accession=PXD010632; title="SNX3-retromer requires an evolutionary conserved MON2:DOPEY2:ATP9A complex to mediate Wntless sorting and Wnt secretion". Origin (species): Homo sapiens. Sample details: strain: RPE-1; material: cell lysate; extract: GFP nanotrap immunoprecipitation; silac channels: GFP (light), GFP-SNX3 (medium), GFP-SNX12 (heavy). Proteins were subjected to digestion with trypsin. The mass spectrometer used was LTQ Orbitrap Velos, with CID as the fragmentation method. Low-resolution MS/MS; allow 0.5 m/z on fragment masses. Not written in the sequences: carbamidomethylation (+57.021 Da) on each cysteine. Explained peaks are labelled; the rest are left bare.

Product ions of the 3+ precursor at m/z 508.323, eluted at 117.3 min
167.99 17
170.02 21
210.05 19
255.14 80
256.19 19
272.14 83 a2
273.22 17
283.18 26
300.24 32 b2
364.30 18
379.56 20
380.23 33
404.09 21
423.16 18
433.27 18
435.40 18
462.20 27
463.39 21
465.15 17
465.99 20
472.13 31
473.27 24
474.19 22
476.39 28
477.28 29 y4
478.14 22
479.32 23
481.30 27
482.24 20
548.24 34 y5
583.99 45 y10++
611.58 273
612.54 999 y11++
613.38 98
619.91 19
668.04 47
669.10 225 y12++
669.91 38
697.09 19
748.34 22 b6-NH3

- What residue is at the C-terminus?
  Lysine, written K.

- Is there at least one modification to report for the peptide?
  Yes - a heavy SILAC label on R5 and a SILAC label on K13.

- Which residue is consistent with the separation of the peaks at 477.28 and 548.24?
  The gap equals 70.96 and corresponds to alanine (A), which has a residue mass of 71.04.

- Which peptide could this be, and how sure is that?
  WLGFR[Label:13C(6)]VPLAIVNK[Label:2H(4)] (confident)

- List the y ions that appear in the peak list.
  y4, y5, y10, y11 and y12.

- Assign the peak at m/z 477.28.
  The ion observed at m/z 477.28 is y4. It represents the last 4 residues (IVNK), charge 1+.